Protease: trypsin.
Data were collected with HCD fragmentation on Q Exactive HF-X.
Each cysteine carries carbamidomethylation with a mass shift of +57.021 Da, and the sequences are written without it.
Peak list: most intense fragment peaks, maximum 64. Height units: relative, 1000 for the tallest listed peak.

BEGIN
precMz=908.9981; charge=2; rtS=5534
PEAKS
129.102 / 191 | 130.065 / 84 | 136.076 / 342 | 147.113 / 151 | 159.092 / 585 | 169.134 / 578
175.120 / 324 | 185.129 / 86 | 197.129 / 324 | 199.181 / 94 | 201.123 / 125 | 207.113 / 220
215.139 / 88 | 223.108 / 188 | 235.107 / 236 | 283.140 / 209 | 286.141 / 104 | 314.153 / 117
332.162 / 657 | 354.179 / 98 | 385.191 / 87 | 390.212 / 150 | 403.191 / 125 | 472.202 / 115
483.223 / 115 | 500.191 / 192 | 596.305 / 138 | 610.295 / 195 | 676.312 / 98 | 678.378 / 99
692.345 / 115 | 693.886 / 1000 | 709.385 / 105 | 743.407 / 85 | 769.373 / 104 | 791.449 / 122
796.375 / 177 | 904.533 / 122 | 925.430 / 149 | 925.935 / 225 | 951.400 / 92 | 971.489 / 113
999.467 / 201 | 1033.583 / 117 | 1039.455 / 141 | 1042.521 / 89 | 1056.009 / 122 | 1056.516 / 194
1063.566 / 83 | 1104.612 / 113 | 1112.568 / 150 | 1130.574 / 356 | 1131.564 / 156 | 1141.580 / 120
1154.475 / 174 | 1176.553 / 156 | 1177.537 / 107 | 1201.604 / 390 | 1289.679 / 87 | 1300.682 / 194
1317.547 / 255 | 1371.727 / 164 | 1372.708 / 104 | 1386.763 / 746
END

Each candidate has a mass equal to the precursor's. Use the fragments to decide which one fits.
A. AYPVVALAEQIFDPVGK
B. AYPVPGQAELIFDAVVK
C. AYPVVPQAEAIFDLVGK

Answer B: AYPVPGQAELIFDAVVK. Looking at matched b and y ions, we get 6 for A, 10 for B and 7 for C.

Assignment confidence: 0.99
Ion assignments: 129.102 y1-H2O | 136.076 immonium Y | 147.113 y1 | 207.113 a2 | 235.107 b2 | 283.140 int(PGQ) | 286.141 int(DAV) | 314.153 b3-H2O | 332.162 b3 | 354.179 int(PGQA) | 596.305 int(PGQAEL) | 678.378 y6 | 693.886 y13++ | 743.407 y14++ | 904.533 y8 | 1033.583 y9 | 1104.612 y10 | 1386.763 y13